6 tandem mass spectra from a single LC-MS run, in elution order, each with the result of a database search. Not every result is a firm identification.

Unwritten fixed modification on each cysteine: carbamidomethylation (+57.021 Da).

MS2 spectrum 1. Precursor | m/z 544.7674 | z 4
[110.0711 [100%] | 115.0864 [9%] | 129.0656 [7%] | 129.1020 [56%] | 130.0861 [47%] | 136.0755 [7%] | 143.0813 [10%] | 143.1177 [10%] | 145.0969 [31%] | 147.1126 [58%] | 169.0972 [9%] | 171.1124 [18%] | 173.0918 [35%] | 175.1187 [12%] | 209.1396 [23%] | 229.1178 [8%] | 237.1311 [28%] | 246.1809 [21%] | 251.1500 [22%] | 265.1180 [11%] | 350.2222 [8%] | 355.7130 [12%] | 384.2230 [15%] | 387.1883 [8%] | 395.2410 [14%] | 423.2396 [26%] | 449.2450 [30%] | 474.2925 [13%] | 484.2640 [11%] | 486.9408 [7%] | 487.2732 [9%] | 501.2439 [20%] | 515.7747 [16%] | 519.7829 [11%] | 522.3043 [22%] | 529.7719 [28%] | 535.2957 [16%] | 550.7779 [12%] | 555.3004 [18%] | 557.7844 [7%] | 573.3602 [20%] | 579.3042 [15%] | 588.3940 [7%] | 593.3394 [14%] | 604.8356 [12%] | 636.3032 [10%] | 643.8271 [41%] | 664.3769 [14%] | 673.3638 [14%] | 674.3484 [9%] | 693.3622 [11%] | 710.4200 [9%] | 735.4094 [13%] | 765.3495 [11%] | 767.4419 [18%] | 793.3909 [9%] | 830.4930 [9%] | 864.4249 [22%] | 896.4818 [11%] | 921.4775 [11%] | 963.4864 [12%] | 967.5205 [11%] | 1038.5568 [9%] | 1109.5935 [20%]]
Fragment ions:
147.1126 y1 +K
793.3909 y8
265.1180 b2 +TY
864.4249 b16^2+
129.1020 y1-H2O
130.0861 y1-NH3
110.0711 Imm-H
136.0755 Imm-Y
Candidate peptides:
* TYIPALEQSADGHKDTGASSK 0.60
* something unlisted 0.40
Probably mixed in: TALHVAAAEGHVEVVK/3 at m/z 544.30, with b2 173.0918, y2 246.1809, y4 474.2925, b5 522.3043, y5 573.3602, b6 593.3394, b7 664.3769, y6 710.4200, y7 767.4419, y8 896.4818, b10 921.4775, y9 967.5205, y10 1038.5568, y11 1109.5935

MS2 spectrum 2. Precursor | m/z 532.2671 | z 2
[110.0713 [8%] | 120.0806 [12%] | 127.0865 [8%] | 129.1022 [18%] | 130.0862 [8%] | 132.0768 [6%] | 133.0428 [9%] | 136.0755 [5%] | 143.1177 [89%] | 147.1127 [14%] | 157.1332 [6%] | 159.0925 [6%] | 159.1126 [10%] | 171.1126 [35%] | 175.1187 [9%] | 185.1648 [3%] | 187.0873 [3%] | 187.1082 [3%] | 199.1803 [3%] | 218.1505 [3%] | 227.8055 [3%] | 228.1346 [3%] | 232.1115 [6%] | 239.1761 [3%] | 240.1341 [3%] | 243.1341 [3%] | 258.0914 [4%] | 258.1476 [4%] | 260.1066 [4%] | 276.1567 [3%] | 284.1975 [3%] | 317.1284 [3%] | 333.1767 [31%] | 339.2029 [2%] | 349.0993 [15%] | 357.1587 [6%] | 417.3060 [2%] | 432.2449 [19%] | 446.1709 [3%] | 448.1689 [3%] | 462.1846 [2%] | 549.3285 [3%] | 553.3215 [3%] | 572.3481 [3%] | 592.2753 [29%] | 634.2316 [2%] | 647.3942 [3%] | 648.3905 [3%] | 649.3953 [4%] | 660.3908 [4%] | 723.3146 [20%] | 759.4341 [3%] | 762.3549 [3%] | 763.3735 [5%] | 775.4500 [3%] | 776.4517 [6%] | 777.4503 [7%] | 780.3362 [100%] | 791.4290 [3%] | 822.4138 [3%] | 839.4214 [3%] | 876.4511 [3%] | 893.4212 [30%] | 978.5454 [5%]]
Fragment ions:
147.1127 y1 +K
276.1567 y2 +E
333.1767 y3 +G
432.2449 y4 +V
592.2753 y5 +C
723.3146 y6 +M
780.3362 y7 +G
893.4212 y8 +L
171.1126 b2 +GL
284.1975 b3 +L
129.1022 y1-H2O
130.0862 y1-NH3
258.1476 y2-H2O
143.1177 a2
232.1115 internal-CV-CO
260.1066 internal-CV
317.1284 internal-CVG
349.0993 internal-GMC
446.1709 internal-CVGE
448.1689 internal-GMCV
462.1846 internal-LGMC
133.0428 Imm-C(cam)
Candidate peptides:
* GLLGMCVGEK 0.99
Precursor error: -0.5 ppm | Bond coverage: 8 of 9 | Protein's organism: Mus musculus

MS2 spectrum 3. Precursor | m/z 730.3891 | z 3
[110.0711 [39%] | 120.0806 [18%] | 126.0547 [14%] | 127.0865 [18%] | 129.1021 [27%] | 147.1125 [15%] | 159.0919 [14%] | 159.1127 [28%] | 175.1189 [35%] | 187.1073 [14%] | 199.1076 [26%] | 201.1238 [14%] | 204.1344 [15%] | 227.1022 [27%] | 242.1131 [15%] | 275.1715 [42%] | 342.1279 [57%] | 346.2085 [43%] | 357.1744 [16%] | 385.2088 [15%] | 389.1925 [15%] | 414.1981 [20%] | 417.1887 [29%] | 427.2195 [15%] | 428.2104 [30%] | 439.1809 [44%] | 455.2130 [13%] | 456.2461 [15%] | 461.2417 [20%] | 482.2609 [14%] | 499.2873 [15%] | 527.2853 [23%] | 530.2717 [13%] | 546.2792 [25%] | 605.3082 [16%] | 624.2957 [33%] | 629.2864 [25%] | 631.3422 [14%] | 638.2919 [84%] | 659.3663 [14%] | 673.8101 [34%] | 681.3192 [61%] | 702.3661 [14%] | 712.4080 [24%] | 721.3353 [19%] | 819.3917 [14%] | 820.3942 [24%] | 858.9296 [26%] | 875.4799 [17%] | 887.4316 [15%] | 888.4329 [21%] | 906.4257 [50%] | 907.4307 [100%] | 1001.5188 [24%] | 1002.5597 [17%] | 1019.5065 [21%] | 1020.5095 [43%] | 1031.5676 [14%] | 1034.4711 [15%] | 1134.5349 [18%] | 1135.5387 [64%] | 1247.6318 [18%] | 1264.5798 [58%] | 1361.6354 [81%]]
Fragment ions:
175.1189 y1 +R
875.4799 y7
1031.5676 y9 +GV
1247.6318 y11 +SE
1001.5188 y19-NH3^2+
Candidate peptides:
* LGSTAIGIQTSEGVCLAVEKR 0.60
* something unlisted 0.40

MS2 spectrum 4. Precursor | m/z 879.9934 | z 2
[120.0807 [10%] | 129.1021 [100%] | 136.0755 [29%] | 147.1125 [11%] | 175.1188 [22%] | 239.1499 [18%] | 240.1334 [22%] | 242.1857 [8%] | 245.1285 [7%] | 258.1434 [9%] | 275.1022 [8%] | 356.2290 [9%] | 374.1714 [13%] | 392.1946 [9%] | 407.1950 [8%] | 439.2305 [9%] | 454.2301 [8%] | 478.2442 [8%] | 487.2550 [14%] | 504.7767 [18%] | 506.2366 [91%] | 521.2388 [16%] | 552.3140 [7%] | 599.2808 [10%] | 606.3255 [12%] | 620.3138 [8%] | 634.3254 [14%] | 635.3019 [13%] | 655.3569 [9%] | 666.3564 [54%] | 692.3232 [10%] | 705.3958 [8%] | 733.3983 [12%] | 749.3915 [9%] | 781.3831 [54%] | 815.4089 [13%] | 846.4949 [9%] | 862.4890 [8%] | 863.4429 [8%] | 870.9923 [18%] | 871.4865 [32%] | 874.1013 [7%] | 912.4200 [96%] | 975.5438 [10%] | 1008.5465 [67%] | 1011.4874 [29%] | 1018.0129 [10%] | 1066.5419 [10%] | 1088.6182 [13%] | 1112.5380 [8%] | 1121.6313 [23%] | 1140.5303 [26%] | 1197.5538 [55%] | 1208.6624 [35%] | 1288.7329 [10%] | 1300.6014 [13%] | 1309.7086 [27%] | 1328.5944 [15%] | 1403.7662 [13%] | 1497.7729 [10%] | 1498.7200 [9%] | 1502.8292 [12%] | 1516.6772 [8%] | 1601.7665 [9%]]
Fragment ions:
147.1125 y1 +K
846.4949 y7
975.5438 y8 +E
1088.6182 y9 +L
1288.7329 y11 +SL
1403.7662 y12 +D
1502.8292 y13 +V
356.2290 b3 +QKV
129.1021 y1-H2O
258.1434 y2-H2O
239.1499 b2-H2O
240.1334 b2-NH3
454.2301 b4-NH3
870.9923 precursor-H2O^2+
871.4865 precursor-NH3^2+
Candidate peptides:
* QKVDSLLESLEKIEK 0.98
Precursor error: -3.0 ppm | Bond coverage: 7 of 14 | Protein's organism: Mus musculus

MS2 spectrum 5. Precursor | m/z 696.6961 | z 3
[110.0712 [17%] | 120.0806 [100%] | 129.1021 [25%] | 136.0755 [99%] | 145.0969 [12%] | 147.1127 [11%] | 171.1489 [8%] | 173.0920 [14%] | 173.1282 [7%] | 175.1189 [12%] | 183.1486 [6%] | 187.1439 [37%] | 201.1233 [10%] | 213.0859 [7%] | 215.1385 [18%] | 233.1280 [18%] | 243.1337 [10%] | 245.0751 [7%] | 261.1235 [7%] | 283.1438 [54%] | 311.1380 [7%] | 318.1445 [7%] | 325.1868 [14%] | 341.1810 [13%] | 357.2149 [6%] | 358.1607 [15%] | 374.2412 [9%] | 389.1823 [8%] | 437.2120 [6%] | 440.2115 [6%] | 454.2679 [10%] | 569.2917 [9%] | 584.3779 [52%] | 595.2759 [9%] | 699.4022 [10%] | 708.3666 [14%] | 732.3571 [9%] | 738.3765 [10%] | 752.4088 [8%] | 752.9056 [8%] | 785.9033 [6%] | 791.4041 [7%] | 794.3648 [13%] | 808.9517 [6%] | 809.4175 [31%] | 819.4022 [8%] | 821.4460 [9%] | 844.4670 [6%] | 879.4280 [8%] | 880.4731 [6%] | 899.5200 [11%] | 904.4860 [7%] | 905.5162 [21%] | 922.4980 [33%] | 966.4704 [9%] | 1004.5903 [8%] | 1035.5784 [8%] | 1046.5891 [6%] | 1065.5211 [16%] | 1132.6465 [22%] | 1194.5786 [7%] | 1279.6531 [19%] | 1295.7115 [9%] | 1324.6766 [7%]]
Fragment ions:
147.1127 y1 +K
374.2412 y3 +NI
584.3779 y5 +PL
699.4022 y6 +D
899.5200 y8 +SL
1046.5891 y9 +F
1324.6766 y11 +DY
311.1380 b2 +FY
879.4280 b7
440.2115 b7^2+
595.2759 b9^2+ +YF
129.1021 y1-H2O
357.2149 y3-NH3
880.4731 y15-H2O^2+
283.1438 a2
173.1282 internal-SL-CO
201.1233 internal-SL
213.0859 internal-PD
233.1280 internal-YP-CO
261.1235 internal-YP
325.1868 internal-PLN
341.1810 internal-PDK
454.2679 internal-PDKI
569.2917 internal-PDKID
732.3571 internal-PDKIDY
120.0806 Imm-F
136.0755 Imm-Y
Candidate peptides:
* FYPDKIDYFSLDPLNIK 0.99
Precursor error: +2.4 ppm | Bond coverage: 9 of 16 | Protein's organism: Mus musculus

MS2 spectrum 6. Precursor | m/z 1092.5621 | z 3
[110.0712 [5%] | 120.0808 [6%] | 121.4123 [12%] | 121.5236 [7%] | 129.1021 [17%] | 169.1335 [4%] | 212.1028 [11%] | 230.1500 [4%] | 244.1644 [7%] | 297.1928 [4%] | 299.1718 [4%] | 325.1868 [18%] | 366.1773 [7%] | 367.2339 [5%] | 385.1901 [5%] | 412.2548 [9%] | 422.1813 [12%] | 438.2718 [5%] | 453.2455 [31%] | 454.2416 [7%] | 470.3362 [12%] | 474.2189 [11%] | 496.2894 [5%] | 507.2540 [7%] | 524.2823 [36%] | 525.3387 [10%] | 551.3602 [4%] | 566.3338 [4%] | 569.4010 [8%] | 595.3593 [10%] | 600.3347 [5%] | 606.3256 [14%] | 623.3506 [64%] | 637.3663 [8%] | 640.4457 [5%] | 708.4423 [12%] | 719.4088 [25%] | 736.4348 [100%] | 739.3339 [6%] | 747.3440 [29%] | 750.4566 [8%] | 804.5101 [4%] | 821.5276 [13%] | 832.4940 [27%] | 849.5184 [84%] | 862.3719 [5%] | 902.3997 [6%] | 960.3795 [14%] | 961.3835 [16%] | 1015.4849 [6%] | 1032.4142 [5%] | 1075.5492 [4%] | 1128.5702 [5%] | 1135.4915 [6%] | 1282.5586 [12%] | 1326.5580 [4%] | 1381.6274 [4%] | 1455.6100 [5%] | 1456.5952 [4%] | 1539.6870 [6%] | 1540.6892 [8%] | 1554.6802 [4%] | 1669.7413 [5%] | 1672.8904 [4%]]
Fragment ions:
474.2189 y4
739.3339 y6 +HQ
902.3997 y7 +Y
1015.4849 y8 +L
1128.5702 y9 +I
230.1500 b2 +TK
600.3347 b5 +EQI
129.1021 y1-H2O
110.0712 Imm-H
120.0808 Imm-F
Candidate peptides:
* TKEQILEEFSKVTEGLTDVILYHQPDDK 0.90
Precursor error: +1.1 ppm | Bond coverage: 7 of 27 | Protein's organism: Mus musculus

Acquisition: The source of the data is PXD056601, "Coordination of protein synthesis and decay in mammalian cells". The sample material stems from Mus musculus. Proteins were cut into peptides with trypsin. Run on Orbitrap Exploris 480, fragmented with HCD.